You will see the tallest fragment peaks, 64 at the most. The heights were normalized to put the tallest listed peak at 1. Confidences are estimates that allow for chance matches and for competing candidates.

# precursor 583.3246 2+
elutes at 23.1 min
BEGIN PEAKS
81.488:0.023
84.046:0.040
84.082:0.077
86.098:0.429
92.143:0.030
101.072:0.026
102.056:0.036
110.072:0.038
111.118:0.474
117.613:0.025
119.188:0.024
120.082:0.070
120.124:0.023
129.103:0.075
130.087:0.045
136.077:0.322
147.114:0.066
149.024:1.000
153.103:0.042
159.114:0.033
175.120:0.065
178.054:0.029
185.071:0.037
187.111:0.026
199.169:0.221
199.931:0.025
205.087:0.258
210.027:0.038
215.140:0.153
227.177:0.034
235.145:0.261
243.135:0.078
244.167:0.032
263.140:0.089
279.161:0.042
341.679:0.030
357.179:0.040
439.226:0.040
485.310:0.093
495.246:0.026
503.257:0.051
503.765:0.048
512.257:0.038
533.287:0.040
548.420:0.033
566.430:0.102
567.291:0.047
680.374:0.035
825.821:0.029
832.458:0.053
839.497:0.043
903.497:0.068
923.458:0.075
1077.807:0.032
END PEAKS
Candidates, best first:
  YVASLM[Oxidation]PLQK [90%]
Modifications: oxidation on M6; Molecular formula: C53H88N12O15S; Calculated mass: 1164.6213 Da; Share of listed intensity explained: 32%; Bond coverage: 4 of 9; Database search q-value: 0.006; Order not fixed by the main ion series: Y1-V2, S4-M6, P7-Q9
Peak annotations: 86.098 is immonium L/I | 136.077 is immonium Y | 235.145 is a2 | 485.310 is y4 | 263.140 is b2 | 84.082 is immonium K-17 | 129.103 is y1-18 | 903.497 is y8 | 147.114 is y1 | 832.458 is y7 | 130.087 is y1-17 | 839.497 is y8-64 | 84.046 is immonium Q-17 | 101.072 is immonium Q

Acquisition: The protein sample was treated with trypsin for digestion. Acquired on Q Exactive.